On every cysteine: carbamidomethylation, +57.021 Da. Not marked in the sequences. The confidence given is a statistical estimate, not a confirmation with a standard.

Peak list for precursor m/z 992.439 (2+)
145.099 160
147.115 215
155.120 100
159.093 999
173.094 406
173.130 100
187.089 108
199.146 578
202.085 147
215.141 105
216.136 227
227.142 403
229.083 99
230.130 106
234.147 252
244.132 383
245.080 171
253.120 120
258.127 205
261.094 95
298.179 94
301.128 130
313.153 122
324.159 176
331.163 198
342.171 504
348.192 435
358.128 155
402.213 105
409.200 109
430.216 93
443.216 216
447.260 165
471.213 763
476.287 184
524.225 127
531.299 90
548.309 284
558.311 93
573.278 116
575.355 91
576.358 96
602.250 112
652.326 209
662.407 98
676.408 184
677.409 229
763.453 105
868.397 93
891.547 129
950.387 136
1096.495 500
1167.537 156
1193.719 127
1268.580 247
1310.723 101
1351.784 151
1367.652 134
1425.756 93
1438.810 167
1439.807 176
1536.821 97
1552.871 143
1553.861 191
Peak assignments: nothing assigned
Call: unassigned

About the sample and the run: This one is from Borreliella burgdorferi. Conditions of this sample: strain: B31; time: stationary phase; method: Q Exactive.